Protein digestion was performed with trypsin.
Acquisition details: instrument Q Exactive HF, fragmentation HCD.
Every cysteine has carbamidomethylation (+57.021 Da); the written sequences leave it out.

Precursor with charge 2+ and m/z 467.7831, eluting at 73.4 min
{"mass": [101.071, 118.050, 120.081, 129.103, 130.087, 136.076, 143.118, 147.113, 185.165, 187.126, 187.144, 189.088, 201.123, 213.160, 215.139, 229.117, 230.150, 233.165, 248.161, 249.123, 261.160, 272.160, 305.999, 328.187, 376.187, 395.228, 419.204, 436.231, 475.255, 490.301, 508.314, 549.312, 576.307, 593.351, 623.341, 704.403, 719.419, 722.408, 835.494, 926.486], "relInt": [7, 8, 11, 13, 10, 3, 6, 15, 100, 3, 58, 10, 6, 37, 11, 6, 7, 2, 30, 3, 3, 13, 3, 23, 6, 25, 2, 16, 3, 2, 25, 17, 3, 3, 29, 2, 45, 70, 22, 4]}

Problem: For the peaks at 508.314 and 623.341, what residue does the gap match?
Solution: The gap is 115.027, which matches aspartate (D), residue mass 115.027.

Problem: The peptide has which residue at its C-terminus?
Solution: Lysine, K.

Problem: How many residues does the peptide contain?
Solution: 8 residues long.

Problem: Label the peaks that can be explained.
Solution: 147.113 -> y1, 248.161 -> y2, 395.228 -> y3, 508.314 -> y4, 623.341 -> y5, 722.408 -> y6, 835.494 -> y7, 213.160 -> b2, 129.103 -> y1-H2O, 130.087 -> y1-NH3, 230.150 -> y2-H2O, 490.301 -> y4-H2O, 704.403 -> y6-H2O, 185.165 -> a2, 201.123 -> internal DI-CO, 229.117 -> internal DI, 233.165 -> internal IF-CO, 249.123 -> internal FT, 261.160 -> internal IF, 328.187 -> internal LVD, 376.187 -> internal DIF, 475.255 -> internal VDIF, 120.081 -> imm(F)

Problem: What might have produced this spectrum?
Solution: VLVDIFTK
ID confidence: 99%
Probable co-eluting peptide: TLGLIGFGR, charge 2, m/z 467.28; its peaks: 215.139 -> b2, 272.160 -> b3, 436.231 -> y4, 549.312 -> y5, 719.419 -> y7